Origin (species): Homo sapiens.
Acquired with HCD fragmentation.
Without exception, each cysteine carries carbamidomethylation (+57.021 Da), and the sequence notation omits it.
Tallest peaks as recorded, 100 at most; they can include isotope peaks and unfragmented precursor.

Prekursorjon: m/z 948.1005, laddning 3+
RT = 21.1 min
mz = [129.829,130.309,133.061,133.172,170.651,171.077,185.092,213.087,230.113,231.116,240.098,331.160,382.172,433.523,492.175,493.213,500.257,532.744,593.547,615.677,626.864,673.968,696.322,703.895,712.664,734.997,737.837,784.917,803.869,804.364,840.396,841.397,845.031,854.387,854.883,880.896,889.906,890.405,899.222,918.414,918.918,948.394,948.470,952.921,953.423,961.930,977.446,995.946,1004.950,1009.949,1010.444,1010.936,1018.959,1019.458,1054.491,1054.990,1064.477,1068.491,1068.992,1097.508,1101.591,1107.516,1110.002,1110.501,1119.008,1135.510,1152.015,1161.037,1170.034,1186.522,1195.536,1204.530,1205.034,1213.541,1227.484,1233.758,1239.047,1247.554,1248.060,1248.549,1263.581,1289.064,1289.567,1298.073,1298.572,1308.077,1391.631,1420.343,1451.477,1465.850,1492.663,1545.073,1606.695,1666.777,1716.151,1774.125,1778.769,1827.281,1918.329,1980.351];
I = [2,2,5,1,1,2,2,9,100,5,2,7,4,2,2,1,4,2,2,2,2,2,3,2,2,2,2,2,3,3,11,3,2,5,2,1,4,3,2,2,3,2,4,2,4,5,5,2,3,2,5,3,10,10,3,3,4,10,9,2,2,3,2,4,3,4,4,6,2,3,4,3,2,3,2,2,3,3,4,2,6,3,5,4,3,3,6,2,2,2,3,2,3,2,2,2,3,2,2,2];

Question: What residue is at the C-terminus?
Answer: Asparagine, symbol N.

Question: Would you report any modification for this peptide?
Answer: No, there is none to report.

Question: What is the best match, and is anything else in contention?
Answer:
* TQNRPQDHSAQQTNTAGSNVTTSSTPN [secure, 99%]

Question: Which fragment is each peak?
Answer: 133.061 (y1); 213.087 (b2-NH3); 230.113 (b2); 231.116 (b2 isotope); 331.160 (y3); 500.257 (b4); 532.744 (b9++); 696.322 (b12++); 737.837 (b13-H2O++); 803.869 (b14++); 804.364 (b14++ isotope); 840.396 (b7); 841.397 (b7 isotope); 854.387 (b15++); 854.883 (b15++ isotope); 880.896 (b16-H2O++); 889.906 (b16++); 890.405 (b16++ isotope); 918.414 (b17++); 918.918 (b17++ isotope); 952.921 (b18-H2O++); 953.423 (b18-NH3++); 961.930 (b18++); 977.446 (b8); 1009.949 (b19-H2O++); 1010.444 (b19-NH3++); 1018.959 (b19++); 1019.458 (b19++ isotope); 1064.477 (b9); 1068.491 (b20++); 1068.992 (b20++ isotope); 1107.516 (a10); 1110.002 (b21-H2O++); 1110.501 (b21-NH3++); 1119.008 (b21++); 1135.510 (b10); 1161.037 (b22-NH3++); 1204.530 (b23-NH3++); 1205.034 (b23-NH3++ isotope); 1247.554 (b24-H2O++); 1248.060 (b24-H2O++ isotope); 1263.581 (b11); 1298.073 (b25-H2O++); 1298.572 (b25-H2O++ isotope); 1391.631 (b12); 1492.663 (b13); 1606.695 (b14); 1778.769 (y18)

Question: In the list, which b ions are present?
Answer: b2, b4, b7, b8, b9, b10, b11, b12, b13, b14, b15, b16, b17, b18, b19, b20 and b21.

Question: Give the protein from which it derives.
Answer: Ubiquilin-1 (UBQLN1, Q9UMX0), residues 108 to 134.